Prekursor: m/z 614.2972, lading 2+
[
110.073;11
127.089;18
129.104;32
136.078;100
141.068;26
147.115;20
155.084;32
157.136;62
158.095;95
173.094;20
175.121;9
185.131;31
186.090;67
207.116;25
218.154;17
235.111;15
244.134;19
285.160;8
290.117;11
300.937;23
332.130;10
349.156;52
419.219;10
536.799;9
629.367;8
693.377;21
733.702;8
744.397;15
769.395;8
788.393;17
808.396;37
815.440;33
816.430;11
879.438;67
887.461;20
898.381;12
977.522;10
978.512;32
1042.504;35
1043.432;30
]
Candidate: NAYADSM[Oxidation]QIAK 99%
Modifications: oxidation on M7; Calculated mass: 1226.5601 Da; Explained intensity: 68%; Neutral mass: 1226.580 Da; Order not fixed by the main ion series: N1-A2, S6-I9
Assigned peaks:
  136.078 imm(Y)
  158.095 a2+
  879.438 y8+
  186.090 b2+
  157.136 internal IA-CO
  349.156 b3+
  808.396 y7+
  1042.504 y9+
  815.440 y8-CH4SO+
  129.104 y1-H2O+
  185.131 internal IA
  207.116 internal AY-CO
  693.377 y6+
  147.115 y1+
  218.154 y2+
  744.397 y7-CH4SO+
  235.111 internal AY
  332.130 b3-NH3+
  629.367 y6-CH4SO+

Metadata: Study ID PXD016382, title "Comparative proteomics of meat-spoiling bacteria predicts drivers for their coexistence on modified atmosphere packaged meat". Sample conditions: material: bacterial cells; medium: meat simulation medium; time: exponential growth phase. Cleaved with trypsin. Data were collected with HCD fragmentation on Q Exactive HF-X.